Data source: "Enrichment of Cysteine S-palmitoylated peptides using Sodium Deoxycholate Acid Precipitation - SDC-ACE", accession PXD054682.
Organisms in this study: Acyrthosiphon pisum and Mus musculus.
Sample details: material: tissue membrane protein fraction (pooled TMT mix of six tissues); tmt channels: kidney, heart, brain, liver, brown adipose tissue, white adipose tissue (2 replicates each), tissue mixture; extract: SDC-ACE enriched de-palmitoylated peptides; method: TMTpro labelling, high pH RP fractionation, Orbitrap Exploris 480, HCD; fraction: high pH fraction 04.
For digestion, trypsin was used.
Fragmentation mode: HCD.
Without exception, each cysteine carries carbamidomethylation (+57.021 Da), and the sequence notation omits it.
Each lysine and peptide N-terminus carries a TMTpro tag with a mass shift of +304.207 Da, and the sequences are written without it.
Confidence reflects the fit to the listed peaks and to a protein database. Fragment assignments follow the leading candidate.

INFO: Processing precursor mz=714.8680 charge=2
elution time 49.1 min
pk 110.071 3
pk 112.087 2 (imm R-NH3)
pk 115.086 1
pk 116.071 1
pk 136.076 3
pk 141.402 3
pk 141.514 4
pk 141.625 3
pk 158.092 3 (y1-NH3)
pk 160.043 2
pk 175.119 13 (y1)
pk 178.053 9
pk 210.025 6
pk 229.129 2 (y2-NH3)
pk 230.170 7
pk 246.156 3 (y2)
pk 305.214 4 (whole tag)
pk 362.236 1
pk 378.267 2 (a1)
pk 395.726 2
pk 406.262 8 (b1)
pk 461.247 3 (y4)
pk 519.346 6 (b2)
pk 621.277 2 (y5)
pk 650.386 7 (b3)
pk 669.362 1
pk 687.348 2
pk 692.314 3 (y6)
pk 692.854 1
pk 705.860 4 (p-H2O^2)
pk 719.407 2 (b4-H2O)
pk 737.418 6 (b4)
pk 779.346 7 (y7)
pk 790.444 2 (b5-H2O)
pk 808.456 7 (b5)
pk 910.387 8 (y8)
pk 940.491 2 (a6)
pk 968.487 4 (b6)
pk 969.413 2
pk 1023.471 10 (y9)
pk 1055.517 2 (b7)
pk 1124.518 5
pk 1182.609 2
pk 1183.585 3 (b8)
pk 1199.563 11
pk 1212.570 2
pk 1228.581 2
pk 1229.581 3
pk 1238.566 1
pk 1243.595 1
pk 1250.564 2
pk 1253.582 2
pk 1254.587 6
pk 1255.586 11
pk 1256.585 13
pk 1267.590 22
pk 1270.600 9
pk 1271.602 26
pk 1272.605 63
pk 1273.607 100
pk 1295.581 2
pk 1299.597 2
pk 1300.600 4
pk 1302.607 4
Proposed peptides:
- TLMSACSQAR - 0.99
Modifications: only the fixed ones; Share of listed intensity explained: 25%; Backbone bonds with an ion: 9 of 9; Source protein: Protein DOP1A (Dop1a, Q8BL99); Species: Mus musculus; Measured neutral mass: 1427.721 Da; Residues whose order the peaks leave open: none